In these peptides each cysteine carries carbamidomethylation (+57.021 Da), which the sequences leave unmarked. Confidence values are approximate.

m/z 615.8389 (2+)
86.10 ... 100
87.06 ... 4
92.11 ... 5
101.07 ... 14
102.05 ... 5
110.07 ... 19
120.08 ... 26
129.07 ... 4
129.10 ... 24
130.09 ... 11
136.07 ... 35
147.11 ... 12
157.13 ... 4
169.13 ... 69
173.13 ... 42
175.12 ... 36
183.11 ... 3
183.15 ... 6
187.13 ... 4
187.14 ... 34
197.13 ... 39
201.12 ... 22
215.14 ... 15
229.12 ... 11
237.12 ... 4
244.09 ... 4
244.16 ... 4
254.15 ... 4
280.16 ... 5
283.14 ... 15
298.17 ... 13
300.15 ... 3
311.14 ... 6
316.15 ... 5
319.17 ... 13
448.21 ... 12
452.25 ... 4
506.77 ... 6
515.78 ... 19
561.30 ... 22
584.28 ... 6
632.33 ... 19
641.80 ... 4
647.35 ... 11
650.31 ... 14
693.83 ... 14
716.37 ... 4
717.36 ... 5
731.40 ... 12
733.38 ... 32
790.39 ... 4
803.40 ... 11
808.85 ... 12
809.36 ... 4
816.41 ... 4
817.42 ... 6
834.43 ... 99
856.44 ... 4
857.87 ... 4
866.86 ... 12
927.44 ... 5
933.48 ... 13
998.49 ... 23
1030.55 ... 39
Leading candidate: SIPVTTAIESGR
Estimated confidence: almost certain, 99%
Next best: -
Monoisotopic mass: 1229.6616 Da
Bonds covered: 9 of 11
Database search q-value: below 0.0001
Protein match: CARP (MEDL_64383, A0A8S3V3S3)
Position in protein: 207-218
Measured neutral mass: 1229.663 Da
Stretches of unproven order: S1-I2, S10-G11
Ions assigned:
ion	m/z
y(1)+	175.12
y(3)+	319.17
y(4)+	448.21
y(5)+	561.30
y(6)+	632.33
y(7)+	733.38
y(8)+	834.43
y(9)+	933.48
y(10)+	1030.55
y(10)++	515.78
b(2)+	201.12
b(3)+	298.17
y(8)-H2O+	816.41
y(10)-H2O++	506.77
b(2)-H2O+	183.11
b(3)-H2O+	280.16
a(2)+	173.13
PV-CO internal	169.13
PV internal	197.13
immonium L/I	86.10
immonium E	102.05

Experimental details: The sample was taken from Mytilus edulis. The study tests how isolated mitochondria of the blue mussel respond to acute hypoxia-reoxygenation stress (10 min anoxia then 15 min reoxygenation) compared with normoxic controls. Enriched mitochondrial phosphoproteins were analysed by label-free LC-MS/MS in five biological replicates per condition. Recorded for this sample: material: digestive gland mitochondria; extract: phosphoprotein enrichment; treatment: normoxic control. For digestion, trypsin was used. The peptides were measured on Q Exactive.